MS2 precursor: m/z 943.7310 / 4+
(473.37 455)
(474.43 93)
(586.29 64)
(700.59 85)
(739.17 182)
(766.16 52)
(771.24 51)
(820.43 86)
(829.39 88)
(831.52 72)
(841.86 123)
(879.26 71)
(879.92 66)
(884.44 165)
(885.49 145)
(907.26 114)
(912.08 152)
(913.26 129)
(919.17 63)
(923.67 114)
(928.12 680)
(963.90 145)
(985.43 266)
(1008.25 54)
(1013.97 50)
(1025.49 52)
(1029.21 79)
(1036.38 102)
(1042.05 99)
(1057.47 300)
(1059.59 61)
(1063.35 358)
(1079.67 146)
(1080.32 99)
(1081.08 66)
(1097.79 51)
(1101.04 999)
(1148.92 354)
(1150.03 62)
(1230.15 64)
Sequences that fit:
1. (+229.16)-ELLDALPM(+15.99)DAYTHGC(+57.02)ILHPELTTDSM(+15.99)IPK(+229.16) - 99%
Elemental formula: C160[13C]8H269N37[15N]2O52S3
Monoisotopic mass: 3770.8975 Da
Bonds covered: 14 of 28
Species: Mus musculus
Observed mass: 3770.895 Da
Order not shown by the fragments: E1-L2, P7-T12, G14-L17, P19-L21, T23-D24, S25-M26, P28-K29
Interpreted peaks: [(473.37, "y2+"), (474.43, "y2+ iso1"), (586.29, "y3+"), (700.59, "b4+"), (771.24, "b5+"), (820.43, "y5+"), (879.26, "b21+++"), (884.44, "b6+"), (1029.21, "y16++"), (1036.38, "y7+"), (1063.35, "y26+++"), (1080.32, "b17++"), (1097.79, "y17++"), (1101.04, "y27+++"), (1148.92, "b18++")]

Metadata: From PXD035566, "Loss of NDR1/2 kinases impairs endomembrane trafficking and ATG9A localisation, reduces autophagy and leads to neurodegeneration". Sample source (organism): Mus musculus. Sample conditions: strain: C57BL/6J background; material: hippocampus; time: postnatal day 20; extract: total proteome (phospho-enrichment flow-through), high-pH reversed-phase fraction; tmt mix: 5 control and 5 Ndr1/2 double knockout hippocampi; fraction: high-pH fraction 4. Proteins were subjected to digestion with trypsin. Instrument: Orbitrap Eclipse; fragmentation: CID. The fragment scans are low resolution (about ±0.5 m/z).